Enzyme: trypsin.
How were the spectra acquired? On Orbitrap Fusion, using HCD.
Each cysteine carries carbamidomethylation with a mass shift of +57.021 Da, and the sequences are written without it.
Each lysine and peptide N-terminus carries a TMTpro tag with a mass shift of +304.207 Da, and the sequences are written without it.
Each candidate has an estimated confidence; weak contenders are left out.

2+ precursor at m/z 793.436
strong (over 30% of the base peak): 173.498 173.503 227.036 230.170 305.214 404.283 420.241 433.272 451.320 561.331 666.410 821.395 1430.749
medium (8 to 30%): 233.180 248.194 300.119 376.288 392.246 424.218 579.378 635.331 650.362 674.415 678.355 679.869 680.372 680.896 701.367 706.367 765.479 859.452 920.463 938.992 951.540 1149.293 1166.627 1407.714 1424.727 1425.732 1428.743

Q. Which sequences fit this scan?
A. DSQADVSQK
Probability correct: 0.99
Alternative assignments: nothing close

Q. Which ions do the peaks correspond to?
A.
mz,ion
305.214,intact tag
392.246,a1
420.241,b1
451.320,y1
579.378,y2
635.331,b3
666.410,y3
706.367,b4
765.479,y4
821.395,b5
920.463,b6
951.540,y6
1166.627,y8

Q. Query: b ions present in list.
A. b1, b3, b4, b5 and b6.

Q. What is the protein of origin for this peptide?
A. Leucine zipper putative tumor suppressor 3 (Lzts3, Q8K1Q4), residues 488 to 496; number of other genes with the same peptide: 1.